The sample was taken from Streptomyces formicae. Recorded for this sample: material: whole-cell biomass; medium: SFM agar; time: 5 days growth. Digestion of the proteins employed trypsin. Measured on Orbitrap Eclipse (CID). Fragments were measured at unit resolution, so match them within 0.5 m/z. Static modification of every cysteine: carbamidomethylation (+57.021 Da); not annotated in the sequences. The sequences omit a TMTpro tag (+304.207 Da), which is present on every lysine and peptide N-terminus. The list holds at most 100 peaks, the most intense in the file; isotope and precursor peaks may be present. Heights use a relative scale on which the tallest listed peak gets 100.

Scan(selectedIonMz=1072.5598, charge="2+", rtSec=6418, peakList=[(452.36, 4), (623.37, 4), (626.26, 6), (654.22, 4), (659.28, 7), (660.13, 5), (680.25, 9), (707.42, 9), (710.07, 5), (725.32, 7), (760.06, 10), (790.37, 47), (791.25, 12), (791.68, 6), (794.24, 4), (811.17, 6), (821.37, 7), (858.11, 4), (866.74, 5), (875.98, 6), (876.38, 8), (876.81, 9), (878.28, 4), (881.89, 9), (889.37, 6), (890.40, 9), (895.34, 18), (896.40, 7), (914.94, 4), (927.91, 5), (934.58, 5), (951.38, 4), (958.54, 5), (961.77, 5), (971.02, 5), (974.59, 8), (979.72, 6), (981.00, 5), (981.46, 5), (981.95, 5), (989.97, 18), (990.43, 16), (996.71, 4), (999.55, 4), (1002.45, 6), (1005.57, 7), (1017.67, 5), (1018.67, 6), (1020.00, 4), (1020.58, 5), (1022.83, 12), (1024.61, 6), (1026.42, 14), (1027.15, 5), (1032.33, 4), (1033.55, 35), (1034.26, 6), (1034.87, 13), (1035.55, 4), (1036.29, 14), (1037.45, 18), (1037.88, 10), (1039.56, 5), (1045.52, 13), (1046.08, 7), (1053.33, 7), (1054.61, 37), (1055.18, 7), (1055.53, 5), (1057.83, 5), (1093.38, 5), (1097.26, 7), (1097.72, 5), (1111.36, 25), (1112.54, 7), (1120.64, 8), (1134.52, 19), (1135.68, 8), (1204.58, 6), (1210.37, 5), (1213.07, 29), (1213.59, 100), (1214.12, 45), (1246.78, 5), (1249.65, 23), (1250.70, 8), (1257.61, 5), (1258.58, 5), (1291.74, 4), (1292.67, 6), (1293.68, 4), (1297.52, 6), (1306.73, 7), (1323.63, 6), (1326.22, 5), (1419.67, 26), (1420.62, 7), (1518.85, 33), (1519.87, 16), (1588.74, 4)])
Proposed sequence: FLAANLVSEGLVDEDTF [99%]
PTMs: only the fixed ones
Elemental formula: C91[13C]7H151N19[15N]2O32
Error: +1.9 ppm
Matched intensity: 26%
Backbone bonds with an ion: 10 of 16
From protein: Desferrioxamine E biosynthesis protein DesD, Siderophore synthetase superfamily, group C, Siderophore synthetase component, ligase (KY5_2924, A0A291Q8I5)
Position in protein: 503-519
Taxon: Streptomyces formicae
Labelled peaks: 452.36 is b1, 626.26 is y5, 707.42 is b4, 725.32 is y6, 821.37 is b5, 895.34 is y8, 896.40 is y8 isotope, 934.58 is b6, 1005.57 is a7, 1033.55 is b7, 1093.38 is y10-H2O, 1111.36 is y10, 1112.54 is y10 isotope, 1120.64 is b8, 1249.65 is b9, 1250.70 is b9 isotope, 1306.73 is b10, 1323.63 is y12, 1419.67 is b11, 1518.85 is b12, 1519.87 is b12 isotope